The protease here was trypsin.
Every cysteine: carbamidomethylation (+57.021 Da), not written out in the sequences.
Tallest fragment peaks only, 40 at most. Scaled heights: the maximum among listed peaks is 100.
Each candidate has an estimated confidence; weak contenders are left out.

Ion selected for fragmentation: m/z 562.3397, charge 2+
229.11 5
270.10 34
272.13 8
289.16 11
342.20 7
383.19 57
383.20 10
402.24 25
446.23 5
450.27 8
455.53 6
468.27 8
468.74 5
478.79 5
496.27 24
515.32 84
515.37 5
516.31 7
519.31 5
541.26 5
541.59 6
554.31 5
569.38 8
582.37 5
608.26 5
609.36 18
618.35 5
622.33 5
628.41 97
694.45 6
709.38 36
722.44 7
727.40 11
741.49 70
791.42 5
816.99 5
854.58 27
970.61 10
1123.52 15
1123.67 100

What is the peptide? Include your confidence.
{"PGDIIILLGGR": "high, 99%"}

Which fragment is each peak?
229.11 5 unassigned
270.10 34 unassigned
272.13 8 y3-NH3
289.16 11 y3
342.20 7 unassigned
383.19 57 b4
383.20 10 unassigned
402.24 25 y4
446.23 5 unassigned
450.27 8 unassigned
455.53 6 unassigned
468.27 8 unassigned
468.74 5 unassigned
478.79 5 unassigned
496.27 24 b5
515.32 84 y5
515.37 5 unassigned
516.31 7 unassigned
519.31 5 unassigned
541.26 5 unassigned
541.59 6 unassigned
554.31 5 unassigned
569.38 8 unassigned
582.37 5 unassigned
608.26 5 unassigned
609.36 18 b6
618.35 5 unassigned
622.33 5 unassigned
628.41 97 y6
694.45 6 a7
709.38 36 unassigned
722.44 7 b7
727.40 11 unassigned
741.49 70 y7
791.42 5 unassigned
816.99 5 unassigned
854.58 27 y8
970.61 10 unassigned
1123.52 15 unassigned
1123.67 100 precursor

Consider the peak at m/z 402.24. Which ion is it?
m/z 402.24 is due to y4, that is, the last 4 residues (LGGR), charge 1+.

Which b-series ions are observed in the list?
b4, b5, b6 and b7.